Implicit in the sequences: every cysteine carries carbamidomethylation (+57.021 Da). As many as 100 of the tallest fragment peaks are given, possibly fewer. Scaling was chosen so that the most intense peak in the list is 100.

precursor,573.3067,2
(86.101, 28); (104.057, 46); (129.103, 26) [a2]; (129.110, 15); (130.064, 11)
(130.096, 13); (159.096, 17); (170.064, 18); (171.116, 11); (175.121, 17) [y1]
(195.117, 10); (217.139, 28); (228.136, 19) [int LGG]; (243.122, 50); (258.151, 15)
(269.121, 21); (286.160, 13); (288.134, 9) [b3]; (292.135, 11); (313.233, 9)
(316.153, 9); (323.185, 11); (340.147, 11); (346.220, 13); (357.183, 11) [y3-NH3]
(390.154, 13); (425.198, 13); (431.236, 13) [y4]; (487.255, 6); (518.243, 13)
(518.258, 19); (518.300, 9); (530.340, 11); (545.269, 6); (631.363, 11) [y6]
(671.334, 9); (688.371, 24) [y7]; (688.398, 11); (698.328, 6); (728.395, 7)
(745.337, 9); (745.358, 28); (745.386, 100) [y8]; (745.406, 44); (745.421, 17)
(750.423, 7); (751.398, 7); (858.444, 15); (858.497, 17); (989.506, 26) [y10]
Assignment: GVMLGGLSGAQR
Chance of being right: 0.99
Mods: none
Molecular formula: C47H84N16O15S
Theoretical neutral mass: 1144.6023 Da
Intensity explained: 29%
Cleavages seen: 7 of 11
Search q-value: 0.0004
Stretches of unproven order: G1-V2, L7-S8, G9-Q11

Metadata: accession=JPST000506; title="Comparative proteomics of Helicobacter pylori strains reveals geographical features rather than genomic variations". Recorded for this sample: organism: Helicobacter pylori. The digesting enzyme was trypsin.